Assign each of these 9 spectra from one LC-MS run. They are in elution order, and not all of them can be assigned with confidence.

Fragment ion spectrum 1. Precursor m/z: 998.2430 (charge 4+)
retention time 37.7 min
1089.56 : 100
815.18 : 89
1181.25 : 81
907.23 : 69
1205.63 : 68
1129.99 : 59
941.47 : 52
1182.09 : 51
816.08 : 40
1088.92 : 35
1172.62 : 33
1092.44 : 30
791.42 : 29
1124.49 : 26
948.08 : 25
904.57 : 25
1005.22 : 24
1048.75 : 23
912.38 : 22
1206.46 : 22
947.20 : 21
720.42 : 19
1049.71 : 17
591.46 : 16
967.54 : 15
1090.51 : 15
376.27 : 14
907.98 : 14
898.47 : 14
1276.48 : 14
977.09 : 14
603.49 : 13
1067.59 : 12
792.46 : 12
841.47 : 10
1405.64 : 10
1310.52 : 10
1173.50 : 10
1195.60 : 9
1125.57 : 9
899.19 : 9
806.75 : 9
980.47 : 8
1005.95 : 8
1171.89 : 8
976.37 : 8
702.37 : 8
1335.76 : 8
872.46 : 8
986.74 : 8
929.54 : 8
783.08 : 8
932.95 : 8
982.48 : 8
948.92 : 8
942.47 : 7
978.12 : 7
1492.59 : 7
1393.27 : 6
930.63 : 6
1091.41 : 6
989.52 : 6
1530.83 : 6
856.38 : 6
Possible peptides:
  (tmt)-EEAQAGEQDLNHEAAADPAPSPPNDFQNNVQVK(tmt) at M+1 (very weak)
  (tmt)-EEAQAGEQDLN(deam)HEAAADPAPSPPNDFQNNVQVK(tmt) (very weak)
  (tmt)-EEAQ(deam)AGEQDLNHEAAADPAPSPPNDFQNNVQVK(tmt) (very weak)
  (tmt)-EEAQAGEQ(deam)DLNHEAAADPAPSPPNDFQNNVQVK(tmt) (very weak)
Observed mass: 3988.943 Da (M+1 peak)
Fragment ions for the first candidate:
- y1, 376.27
- y8++ or y3, 603.49
- y4, 702.37
- b6, 815.18
- b6 iso1, 816.08
- y14++, 907.23
- y6-H2O or b15++, 912.38
- b16++, 947.20
- b17++, 1005.22
- y17++, 1048.75
- b19++, 1088.92
- b21-H2O++, 1171.89
- b21++, 1181.25
- y8, 1205.63
- y8 iso1, 1206.46

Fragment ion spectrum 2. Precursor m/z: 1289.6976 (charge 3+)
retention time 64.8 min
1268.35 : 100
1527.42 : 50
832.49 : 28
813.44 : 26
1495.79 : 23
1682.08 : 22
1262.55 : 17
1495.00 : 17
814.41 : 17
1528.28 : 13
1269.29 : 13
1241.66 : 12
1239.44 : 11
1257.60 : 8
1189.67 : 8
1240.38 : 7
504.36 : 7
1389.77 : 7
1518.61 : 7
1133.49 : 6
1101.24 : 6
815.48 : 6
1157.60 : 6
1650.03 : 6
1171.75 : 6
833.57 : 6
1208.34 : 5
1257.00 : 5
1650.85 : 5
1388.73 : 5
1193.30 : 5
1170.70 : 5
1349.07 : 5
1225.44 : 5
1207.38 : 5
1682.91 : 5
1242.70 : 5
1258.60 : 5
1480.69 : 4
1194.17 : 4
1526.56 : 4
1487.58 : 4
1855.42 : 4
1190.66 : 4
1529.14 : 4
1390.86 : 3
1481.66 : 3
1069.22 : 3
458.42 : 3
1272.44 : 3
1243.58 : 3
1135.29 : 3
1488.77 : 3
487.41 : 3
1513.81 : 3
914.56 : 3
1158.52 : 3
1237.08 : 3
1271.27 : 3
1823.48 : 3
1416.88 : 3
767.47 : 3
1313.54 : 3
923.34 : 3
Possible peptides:
  (tmt)-AMEEM(ox)N(deam)GK(tmt)DLEGENIEIVFAK(tmt)PPDQK(tmt) at M+1 (weak)
  (tmt)-AMEEM(ox)NGK(tmt)DLEGENIEIVFAK(tmt)PPDQK(tmt) at M+2 (very weak)
  (tmt)-AM(ox)EEMNGK(tmt)DLEGENIEIVFAK(tmt)PPDQK(tmt) at M+2 (very weak)
Observed mass: 3866.071 Da (M+1 peak)
Fragment ions for the first candidate:
- y2, 504.36
- y5, 813.44
- y5 iso1, 814.41
- b15++, 1069.22
- b16++, 1133.49
- y6, 1170.70
- y25+++ or b17++, 1189.67
- y17++, 1193.30
- b18++, 1239.44
- y7, 1241.66
- y7 iso1, 1242.70
- y8, 1388.73
- b21++, 1527.42
- b24++, 1682.08

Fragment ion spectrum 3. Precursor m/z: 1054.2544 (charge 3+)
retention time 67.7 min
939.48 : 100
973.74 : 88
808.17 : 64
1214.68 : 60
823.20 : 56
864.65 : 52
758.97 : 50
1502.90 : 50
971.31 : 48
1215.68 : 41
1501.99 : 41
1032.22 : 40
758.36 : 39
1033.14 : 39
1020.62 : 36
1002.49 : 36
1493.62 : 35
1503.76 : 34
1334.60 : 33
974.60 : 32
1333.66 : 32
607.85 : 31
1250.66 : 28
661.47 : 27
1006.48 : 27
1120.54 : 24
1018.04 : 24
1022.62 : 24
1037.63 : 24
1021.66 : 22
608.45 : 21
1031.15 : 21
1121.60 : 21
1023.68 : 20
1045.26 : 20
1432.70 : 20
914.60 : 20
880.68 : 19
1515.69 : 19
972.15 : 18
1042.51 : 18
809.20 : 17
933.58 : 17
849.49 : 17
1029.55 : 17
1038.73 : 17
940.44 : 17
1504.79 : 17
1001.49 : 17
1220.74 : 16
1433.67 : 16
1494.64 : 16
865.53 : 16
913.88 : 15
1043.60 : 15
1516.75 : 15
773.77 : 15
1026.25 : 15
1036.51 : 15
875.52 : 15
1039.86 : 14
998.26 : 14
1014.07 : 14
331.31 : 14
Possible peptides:
  (tmt)-DK(tmt)GVLQDGEDVLVNVNMVDK(tmt)ER at M+1 (very strong)
Backbone bonds with an ion: 14 of 21; Observed mass: 3159.741 Da (M+1 peak); Residues the ladder does not order: K2-Q6, G8-E9, V18-D19, K20-E21
Fragment ions:
- y3++, 331.31
- b7++, 607.85
- y3, 661.47
- b10++ or y4-H2O, 758.36
- y11++, 773.77
- b11++, 808.17
- y12++, 823.20
- b12++, 864.65
- y5, 875.52
- y13++, 880.68
- b13++, 913.88
- y21+++, 939.48
- b14++, 971.31
- y15++, 973.74
- y6, 1006.48
- b15++, 1020.62
- y16++, 1031.15
- y7, 1120.54
- y7 iso1, 1121.60
- b7, 1214.68
- b7 iso1, 1215.68
- y20-H2O++, 1220.74
- b19++, 1250.66
- y9, 1333.66
- y9 iso1, 1334.60
- y10, 1432.70
- y10 iso1, 1433.67
- b21++, 1493.62
- b10, 1515.69
- b10 iso1, 1516.75

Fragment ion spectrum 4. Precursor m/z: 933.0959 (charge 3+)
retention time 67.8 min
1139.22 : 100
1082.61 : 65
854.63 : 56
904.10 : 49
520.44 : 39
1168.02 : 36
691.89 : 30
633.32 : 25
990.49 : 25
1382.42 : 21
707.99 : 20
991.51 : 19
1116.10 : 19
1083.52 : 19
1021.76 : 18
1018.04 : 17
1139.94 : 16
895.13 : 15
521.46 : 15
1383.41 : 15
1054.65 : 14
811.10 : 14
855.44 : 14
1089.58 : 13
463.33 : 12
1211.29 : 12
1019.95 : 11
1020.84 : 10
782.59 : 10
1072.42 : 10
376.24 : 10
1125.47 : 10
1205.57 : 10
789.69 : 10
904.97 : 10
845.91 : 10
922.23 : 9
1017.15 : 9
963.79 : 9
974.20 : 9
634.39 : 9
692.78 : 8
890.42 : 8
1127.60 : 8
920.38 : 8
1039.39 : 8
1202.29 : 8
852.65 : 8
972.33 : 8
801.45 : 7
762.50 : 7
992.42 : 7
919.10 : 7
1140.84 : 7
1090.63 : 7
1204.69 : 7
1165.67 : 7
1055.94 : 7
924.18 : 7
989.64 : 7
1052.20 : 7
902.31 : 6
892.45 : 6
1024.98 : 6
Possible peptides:
  (tmt)-HTGC(nem)C(nem)GDNDPIDVC(nem)EIGSK(tmt) at M+1 (moderate)
  (tmt)-HTGC(nem)C(nem)GDN(deam)DPIDVC(nem)EIGSK(tmt) (very weak)
Observed mass: 2796.266 Da (M+1 peak)
Fragment ions for the first candidate:
- y1, 376.24
- y2, 463.33
- y3, 520.44
- y3 iso1, 521.46
- y4, 633.32
- b9++, 691.89
- y10++, 707.99
- y5, 762.50
- b12++, 854.63
- b13-H2O++, 895.13
- b13++, 904.10
- y6, 990.49
- y6 iso1, 991.51
- b14++, 1018.04
- b15++, 1082.61
- y7, 1089.58
- y7 iso1, 1090.63
- a7, 1125.47
- y16-H2O++, 1127.60
- b16++, 1139.22
- y8, 1204.69
- b18++, 1211.29
- b9, 1382.42
- b9 iso1, 1383.41

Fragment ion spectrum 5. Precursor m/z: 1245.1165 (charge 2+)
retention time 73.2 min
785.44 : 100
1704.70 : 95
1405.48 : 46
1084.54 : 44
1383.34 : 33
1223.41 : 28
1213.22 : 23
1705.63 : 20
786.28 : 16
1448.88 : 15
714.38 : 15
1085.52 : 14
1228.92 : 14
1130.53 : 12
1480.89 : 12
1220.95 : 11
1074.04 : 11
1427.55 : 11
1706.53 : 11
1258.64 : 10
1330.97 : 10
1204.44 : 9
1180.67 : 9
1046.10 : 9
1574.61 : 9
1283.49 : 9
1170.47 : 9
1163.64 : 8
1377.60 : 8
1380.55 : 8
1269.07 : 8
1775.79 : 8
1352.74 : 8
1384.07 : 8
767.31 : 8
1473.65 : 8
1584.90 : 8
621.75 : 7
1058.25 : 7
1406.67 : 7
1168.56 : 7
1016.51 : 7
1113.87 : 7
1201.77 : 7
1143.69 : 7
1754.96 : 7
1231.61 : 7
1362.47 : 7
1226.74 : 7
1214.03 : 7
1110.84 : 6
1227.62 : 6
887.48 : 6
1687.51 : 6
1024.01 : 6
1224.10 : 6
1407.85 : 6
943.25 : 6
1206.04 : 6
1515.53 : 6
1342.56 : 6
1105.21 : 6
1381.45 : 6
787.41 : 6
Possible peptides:
  (tmt)-LPD(-h2o)GSSFTNQFPSDAPLEEAR (very weak)
  (tmt)-LPDGSSFT(-h2o)NQFPSDAPLEEAR (very weak)
  (tmt)-LPDGS(-h2o)SFTNQFPSDAPLEEAR (very weak)
  (tmt)-LPDGSS(-h2o)FTNQFPSDAPLEEAR (very weak)
Observed mass: 2488.218 Da
Fragment ions for the first candidate:
- y6, 714.38
- y7-H2O, 767.31
- y7, 785.44
- y7 iso1, 786.28
- a7, 887.48
- b8, 1016.51
- y20++, 1074.04
- y10, 1084.54
- y10 iso1, 1085.52
- b9, 1130.53
- y11, 1231.61
- b10, 1258.64
- y12-NH3, 1342.56
- b11, 1405.48
- b11 iso1, 1406.67
- y13, 1473.65
- y14, 1574.61
- b14, 1704.70
- b14 iso1, 1705.63
- b15, 1775.79

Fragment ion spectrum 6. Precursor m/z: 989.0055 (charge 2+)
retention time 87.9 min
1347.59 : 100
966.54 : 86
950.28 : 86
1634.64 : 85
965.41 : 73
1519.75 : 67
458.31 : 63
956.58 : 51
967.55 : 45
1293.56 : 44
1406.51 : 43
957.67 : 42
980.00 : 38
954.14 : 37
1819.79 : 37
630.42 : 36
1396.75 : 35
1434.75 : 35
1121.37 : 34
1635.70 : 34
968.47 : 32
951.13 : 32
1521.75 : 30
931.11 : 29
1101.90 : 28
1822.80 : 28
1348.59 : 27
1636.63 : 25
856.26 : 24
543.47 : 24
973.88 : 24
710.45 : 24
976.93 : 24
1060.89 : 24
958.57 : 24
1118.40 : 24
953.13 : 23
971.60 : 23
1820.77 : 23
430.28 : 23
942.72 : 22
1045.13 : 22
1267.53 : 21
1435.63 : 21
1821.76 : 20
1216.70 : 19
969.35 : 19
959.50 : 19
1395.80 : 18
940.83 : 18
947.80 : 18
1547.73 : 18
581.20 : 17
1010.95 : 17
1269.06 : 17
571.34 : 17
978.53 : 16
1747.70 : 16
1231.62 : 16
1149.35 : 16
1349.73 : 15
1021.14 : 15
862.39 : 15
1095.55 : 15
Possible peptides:
  (tmt)-LDILD(-h2o)TAGQEEFGAMR (weak)
  (tmt)-LDILDT(-h2o)AGQEEFGAMR (very weak)
Observed mass: 1975.996 Da
Fragment ions for the first candidate:
- a2, 430.28
- b2, 458.31
- a3, 543.47
- b3, 571.34
- y5, 581.20
- y6, 710.45
- precursor-H2O++, 980.00
- y10, 1095.55
- y12, 1293.56
- b11, 1396.75
- y13, 1406.51
- y14, 1519.75
- y15, 1634.64
- y15 iso1, 1635.70

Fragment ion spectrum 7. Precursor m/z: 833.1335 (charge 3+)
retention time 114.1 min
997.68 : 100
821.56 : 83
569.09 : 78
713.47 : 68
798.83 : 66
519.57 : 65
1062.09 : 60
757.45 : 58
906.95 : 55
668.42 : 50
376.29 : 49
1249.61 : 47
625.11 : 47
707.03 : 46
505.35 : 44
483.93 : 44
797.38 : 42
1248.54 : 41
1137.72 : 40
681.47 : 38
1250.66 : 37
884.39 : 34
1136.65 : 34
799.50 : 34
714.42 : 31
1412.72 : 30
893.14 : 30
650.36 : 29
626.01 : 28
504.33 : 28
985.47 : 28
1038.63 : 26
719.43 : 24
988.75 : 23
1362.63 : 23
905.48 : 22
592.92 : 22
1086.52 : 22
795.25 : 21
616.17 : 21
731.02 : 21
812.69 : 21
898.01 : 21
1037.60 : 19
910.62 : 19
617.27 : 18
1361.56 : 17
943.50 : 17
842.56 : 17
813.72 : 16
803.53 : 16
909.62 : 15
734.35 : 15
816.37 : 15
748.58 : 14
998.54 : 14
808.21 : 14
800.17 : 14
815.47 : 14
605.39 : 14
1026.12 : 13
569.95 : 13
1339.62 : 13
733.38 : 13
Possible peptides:
  (tmt)-ISLGLPVGAVIN(deam)C(nem)ADNTGAK(tmt) (strong)
Backbone bonds with an ion: 10 of 19; Observed mass: 2496.379 Da; Residues the ladder does not order: I1-L5, P6-V7, G8-A9, N12-C13, A14-D15, G18-A19
Fragment ions:
- y1, 376.29
- y3, 504.33
- b10++, 569.09
- y4, 605.39
- y10++, 681.47
- b5, 713.47
- b5 iso1, 714.42
- y5, 719.43
- y11++, 731.02
- y13++, 795.25
- b13++, 797.38
- y6-H2O, 816.37
- y15++, 893.14
- y7, 905.48
- b7, 909.62
- b17++, 997.68
- b9, 1037.60
- b10, 1136.65
- y9, 1248.54
- y10, 1361.56

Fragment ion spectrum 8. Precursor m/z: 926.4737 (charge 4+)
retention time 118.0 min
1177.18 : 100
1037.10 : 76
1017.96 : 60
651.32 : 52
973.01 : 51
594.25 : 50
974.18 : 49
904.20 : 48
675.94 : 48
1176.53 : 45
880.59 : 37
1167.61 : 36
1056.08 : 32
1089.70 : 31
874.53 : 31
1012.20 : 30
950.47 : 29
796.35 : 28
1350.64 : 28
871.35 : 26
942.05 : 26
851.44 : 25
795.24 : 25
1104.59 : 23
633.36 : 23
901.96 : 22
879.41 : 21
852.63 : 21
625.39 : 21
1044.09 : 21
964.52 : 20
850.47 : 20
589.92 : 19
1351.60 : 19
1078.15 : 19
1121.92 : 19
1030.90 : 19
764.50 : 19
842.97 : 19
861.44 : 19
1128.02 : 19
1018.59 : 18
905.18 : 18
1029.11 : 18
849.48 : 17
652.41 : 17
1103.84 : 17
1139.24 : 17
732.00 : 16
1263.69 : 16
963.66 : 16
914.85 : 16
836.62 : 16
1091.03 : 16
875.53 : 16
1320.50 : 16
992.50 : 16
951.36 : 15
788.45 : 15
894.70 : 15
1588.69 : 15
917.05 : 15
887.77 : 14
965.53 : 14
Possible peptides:
  (tmt)-M(ox)LPTYVC(nem)ATPDGTEK(tmt)GDFLALDLGGTNFR at M+1 (moderate)
  (tmt)-MLP(ox)TYVC(nem)ATPDGTEK(tmt)GDFLALDLGGTNFR at M+1 (very weak)
Observed mass: 3701.866 Da (M+1 peak)
Fragment ions for the first candidate:
- y5, 594.25
- y6, 651.32
- y6 iso1, 652.41
- b9++, 675.94
- y7, 764.50
- b5, 851.44
- y8, 879.41
- b6, 950.47
- b6 iso1, 951.36
- y9, 992.50
- y19++, 1128.02
- y11 or y20++, 1176.53
- b18++, 1263.69
- b9, 1350.64
- b9 iso1, 1351.60

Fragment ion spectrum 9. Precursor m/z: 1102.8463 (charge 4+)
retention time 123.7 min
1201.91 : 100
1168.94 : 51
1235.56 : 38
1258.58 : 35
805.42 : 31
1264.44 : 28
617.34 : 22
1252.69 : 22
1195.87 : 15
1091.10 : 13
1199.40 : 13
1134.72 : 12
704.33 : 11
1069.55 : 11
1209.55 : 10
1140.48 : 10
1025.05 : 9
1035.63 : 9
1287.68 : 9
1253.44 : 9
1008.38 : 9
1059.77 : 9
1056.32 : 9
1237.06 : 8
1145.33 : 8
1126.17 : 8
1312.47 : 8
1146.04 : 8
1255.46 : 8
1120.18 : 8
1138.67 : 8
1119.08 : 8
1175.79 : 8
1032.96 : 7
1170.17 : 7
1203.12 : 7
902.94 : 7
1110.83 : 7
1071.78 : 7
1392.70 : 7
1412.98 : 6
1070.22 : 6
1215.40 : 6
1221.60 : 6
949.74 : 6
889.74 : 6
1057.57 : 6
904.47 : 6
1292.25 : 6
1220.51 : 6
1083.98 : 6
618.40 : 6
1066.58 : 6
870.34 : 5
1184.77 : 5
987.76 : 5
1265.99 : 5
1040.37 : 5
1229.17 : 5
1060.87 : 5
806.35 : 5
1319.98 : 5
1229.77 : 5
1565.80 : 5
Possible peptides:
  (tmt)-APSVANIGSHC(nem)DLSLK(tmt)IPEISIQDMTAQVTSPSGK(tmt) at M+1 (moderate)
  (tmt)-APSVAN(deam)IGSHC(nem)DLSLK(tmt)IPEISIQDMTAQVTSPSGK(tmt) (very weak)
  (tmt)-APSVANIGSHC(nem)DLSLK(tmt)IPEISIQ(deam)DMTAQVTSPSGK(tmt) (very weak)
Observed mass: 4407.356 Da (M+1 peak)
Fragment ions for the first candidate:
- y4, 617.34
- y4 iso1, 618.40
- y5, 704.33
- y6, 805.42
- y6 iso1, 806.35
- y7, 904.47
- b24+++, 1025.05
- y18++, 1059.77
- b28+++, 1168.94
- b29+++, 1201.91
- b30+++, 1235.56
- b19++, 1258.58
- b31+++, 1264.44

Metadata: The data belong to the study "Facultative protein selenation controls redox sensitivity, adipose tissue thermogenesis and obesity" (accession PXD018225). In terms of species, the sample is from Mus musculus. Proteins were cut into peptides with trypsin. Acquired on LTQ Orbitrap Velos with CID. The fragment scans are low resolution (about ±0.5 m/z).